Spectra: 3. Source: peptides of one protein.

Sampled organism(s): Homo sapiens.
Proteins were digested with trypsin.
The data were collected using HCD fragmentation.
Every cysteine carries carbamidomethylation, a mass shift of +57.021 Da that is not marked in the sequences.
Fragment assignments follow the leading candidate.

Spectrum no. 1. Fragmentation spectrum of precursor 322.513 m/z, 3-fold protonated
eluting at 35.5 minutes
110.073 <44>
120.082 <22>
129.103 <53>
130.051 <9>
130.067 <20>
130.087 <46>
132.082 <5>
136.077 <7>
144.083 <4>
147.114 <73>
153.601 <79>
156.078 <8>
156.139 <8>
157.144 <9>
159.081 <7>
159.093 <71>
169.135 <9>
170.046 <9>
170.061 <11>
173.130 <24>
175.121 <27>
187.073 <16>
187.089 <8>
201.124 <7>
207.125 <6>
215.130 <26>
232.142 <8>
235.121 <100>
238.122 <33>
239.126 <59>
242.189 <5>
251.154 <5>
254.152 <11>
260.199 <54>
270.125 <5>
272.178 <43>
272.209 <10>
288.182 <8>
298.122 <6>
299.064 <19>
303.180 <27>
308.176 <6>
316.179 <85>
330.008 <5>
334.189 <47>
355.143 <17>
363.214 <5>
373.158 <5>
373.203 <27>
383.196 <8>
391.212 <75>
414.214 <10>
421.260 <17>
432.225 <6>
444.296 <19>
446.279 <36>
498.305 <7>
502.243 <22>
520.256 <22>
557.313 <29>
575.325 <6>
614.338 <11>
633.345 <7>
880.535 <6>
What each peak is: [(147.11, "y1"), (260.20, "y2"), (446.28, "y3"), (575.33, "y4"), (235.12, "b2"), (334.19, "b3"), (391.21, "b4"), (520.26, "b5"), (129.10, "y1-H2O"), (130.09, "y1-NH3"), (242.19, "y2-H2O"), (215.13, "y3-NH3^2+"), (557.31, "y4-H2O"), (614.34, "y5-H2O"), (316.18, "b3-H2O"), (373.20, "b4-H2O"), (502.24, "b5-H2O"), (207.13, "a2"), (363.21, "a4"), (187.07, "internal-GE"), (254.15, "internal-PVG"), (383.20, "internal-PVGE"), (110.07, "immonium H"), (159.09, "immonium W")]
Peptide call: HPVGEWIK
P(correct): 99%

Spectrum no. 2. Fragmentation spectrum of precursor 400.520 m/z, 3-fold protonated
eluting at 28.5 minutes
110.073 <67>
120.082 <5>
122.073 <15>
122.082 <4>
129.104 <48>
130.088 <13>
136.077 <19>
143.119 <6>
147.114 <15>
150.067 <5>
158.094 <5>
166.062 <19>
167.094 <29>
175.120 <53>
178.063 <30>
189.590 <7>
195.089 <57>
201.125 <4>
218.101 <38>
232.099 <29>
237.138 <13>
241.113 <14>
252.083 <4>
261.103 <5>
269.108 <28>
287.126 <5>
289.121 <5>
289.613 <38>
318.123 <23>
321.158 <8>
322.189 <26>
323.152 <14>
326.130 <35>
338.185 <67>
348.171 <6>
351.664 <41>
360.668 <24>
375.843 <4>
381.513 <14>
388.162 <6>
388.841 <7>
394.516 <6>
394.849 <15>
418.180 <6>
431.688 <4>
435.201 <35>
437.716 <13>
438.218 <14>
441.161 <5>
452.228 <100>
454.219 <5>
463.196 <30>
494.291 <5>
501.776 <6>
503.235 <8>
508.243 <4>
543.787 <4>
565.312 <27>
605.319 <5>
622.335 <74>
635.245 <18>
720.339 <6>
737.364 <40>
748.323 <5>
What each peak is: [(175.12, "y1"), (338.19, "y2"), (452.23, "y3"), (565.31, "y4"), (622.34, "y5"), (737.36, "y6"), (437.72, "y7^2+"), (503.24, "y8^2+"), (381.51, "y9^3+"), (195.09, "b2"), (326.13, "b3"), (463.20, "b4"), (232.10, "b4^2+"), (289.61, "b5^2+"), (635.25, "b6"), (318.12, "b6^2+"), (748.32, "b7"), (431.69, "b8^2+"), (158.09, "y1-NH3"), (321.16, "y2-NH3"), (435.20, "y3-NH3"), (218.10, "y3-NH3^2+"), (720.34, "y6-NH3"), (360.67, "y6-NH3^2+"), (167.09, "a2"), (394.52, "p-H2O^3+"), (394.85, "p-NH3^3+"), (241.11, "internal-HM-CO"), (269.11, "internal-HM"), (441.16, "internal-MHN(deam)G"), (110.07, "immonium H"), (136.08, "immonium Y")]
Peptide call: GHMHN(deam)GLNYR
P(correct): 99%

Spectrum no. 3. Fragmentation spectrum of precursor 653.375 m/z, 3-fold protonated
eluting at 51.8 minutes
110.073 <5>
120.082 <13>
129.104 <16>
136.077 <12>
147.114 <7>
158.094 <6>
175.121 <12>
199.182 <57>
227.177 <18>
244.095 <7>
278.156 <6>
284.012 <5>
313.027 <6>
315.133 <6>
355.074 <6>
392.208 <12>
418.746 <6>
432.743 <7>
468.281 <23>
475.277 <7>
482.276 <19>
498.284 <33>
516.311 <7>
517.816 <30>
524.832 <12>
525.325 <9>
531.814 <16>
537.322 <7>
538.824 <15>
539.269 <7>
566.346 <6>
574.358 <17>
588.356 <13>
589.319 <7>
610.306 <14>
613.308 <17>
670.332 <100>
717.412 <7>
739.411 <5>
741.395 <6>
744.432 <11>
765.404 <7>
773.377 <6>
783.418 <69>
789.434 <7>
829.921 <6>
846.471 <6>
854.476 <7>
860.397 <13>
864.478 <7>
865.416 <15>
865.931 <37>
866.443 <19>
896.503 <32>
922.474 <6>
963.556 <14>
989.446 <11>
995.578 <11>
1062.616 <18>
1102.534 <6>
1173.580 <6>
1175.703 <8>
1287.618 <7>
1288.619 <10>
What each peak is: [(175.12, "y1"), (498.28, "y4"), (613.31, "y5"), (670.33, "y6"), (783.42, "y7"), (392.21, "y7^2+"), (896.50, "y8"), (995.58, "y9"), (475.28, "b4"), (589.32, "b5"), (717.41, "b6"), (864.48, "b7"), (432.74, "b7^2+"), (963.56, "b8"), (482.28, "b8^2+"), (1062.62, "b9"), (531.81, "b9^2+"), (1175.70, "b10"), (588.36, "b10^2+"), (158.09, "y1-NH3"), (765.40, "y7-H2O"), (538.82, "y10-H2O^2+"), (846.47, "b7-H2O"), (199.18, "internal-LL-CO"), (227.18, "internal-LL"), (110.07, "immonium H"), (120.08, "immonium F")]
Peptide call: (pyro)-QLLHNKFVVILGDSVHR
P(correct): 99%

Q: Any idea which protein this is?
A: PC-esterase domain-containing protein 1B (PCED1B, Q96HM7).

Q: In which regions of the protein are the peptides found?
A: QLLHNKFVVILGDSVHR (11-27), GHMHNGLNYR (68-77), HPVGEWIK (260-267).

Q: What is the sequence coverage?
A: 8% (35 of 432 residues).